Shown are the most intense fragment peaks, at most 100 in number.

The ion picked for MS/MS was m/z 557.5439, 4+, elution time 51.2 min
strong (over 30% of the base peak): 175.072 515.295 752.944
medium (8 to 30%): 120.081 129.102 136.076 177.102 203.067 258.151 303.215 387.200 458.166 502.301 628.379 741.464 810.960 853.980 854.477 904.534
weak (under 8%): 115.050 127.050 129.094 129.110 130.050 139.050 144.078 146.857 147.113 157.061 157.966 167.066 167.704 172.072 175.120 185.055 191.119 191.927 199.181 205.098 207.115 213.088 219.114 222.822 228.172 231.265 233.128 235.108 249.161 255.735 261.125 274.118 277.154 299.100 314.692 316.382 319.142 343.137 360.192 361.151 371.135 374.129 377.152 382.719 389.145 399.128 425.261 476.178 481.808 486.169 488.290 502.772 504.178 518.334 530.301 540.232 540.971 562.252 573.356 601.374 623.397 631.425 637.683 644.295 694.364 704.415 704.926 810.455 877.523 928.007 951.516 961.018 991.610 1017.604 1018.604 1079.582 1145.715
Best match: DSNGFSDPYVKIYLLPDRK, confident
Formula: C102H155N25O31
Theoretical neutral mass: 2226.1321 Da
Mass error: +6.5 ppm
Explained intensity: 80%
Backbone bonds with an ion: 15 of 18
Species: Homo sapiens
Precursor neutral mass: 2226.146 Da
Residues whose order the peaks leave open: D1-S2, Y9-V10, P16-D17
Fragment matches:
  515.295 y4
  752.944 y12^2
  175.072 a2
  203.067 b2
  502.301 y12^3
  120.081 Imm-F
  854.477 y14^2 iso1
  628.379 y5
  258.151 y4^2
  136.076 Imm-Y
  853.980 y14^2
  177.102 int(GF-CO)
  904.534 y7
  741.464 y6
  303.215 y2
  129.102 y1-H2O
  810.960 y13^2 iso1
  810.455 y13^2
  205.098 int(GF)
  261.125 int(PY)
  1018.604 y8 iso1
  1017.604 y8
  704.415 y11^2
  637.683 y16^3
  319.142 int(NGF)
  374.129 b4
  518.334 int(KIYL)
  573.356 y9^2
  277.154 int(IY)
  172.072 int(NG)
  299.100 b3-H2O
  314.692 y5^2
  1145.715 y9
  235.108 int(FS)
  601.374 int(PYVKI)
  360.192 int(PYV)
  488.290 int(PYVK)
  504.178 b5-NH3
  228.172 int(VK)
  233.128 int(PY-CO)
  249.161 int(IY-CO)
  185.055 b2-H2O
  213.088 int(DP)
  144.078 int(NG-CO)
  147.113 y1
  207.115 int(FS-CO)

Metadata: The sample comes from Homo sapiens. Digest: trypsin. Fragmentation by HCD.